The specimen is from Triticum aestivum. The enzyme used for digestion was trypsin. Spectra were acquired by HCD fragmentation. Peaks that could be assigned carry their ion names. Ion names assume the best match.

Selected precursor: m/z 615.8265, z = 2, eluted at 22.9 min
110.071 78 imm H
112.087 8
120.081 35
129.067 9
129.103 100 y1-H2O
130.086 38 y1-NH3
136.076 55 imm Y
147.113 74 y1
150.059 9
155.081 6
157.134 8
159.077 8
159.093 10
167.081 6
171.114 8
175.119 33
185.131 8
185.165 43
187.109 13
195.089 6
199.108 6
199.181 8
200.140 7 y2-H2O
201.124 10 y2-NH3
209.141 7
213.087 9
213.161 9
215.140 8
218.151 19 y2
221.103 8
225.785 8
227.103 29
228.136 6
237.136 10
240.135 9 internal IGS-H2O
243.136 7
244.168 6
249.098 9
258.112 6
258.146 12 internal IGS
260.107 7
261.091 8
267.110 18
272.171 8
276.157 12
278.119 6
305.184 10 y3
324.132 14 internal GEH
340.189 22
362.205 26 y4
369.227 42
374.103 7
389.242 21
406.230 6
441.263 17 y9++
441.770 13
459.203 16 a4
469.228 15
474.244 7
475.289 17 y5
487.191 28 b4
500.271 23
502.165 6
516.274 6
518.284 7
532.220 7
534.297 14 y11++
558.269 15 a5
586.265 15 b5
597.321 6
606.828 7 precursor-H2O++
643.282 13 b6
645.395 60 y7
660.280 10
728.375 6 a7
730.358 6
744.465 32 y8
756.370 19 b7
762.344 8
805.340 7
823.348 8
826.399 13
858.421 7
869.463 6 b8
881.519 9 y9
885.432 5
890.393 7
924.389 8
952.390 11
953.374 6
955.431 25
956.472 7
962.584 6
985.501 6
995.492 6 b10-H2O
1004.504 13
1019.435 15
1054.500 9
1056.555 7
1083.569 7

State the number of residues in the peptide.
The peptide is 12 residues long.

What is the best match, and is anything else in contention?
* YGEHVGIIGSAK: 0.99

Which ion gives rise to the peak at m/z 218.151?
The peak at m/z 218.151 is assigned to y2, which represents the last 2 residues (AK), charge 1+.

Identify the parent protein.
CBM20 domain-containing protein (A0A3B6RB99), residues 90 to 101; it is shared, with other genes numbering 4.

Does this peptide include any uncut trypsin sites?
No, none.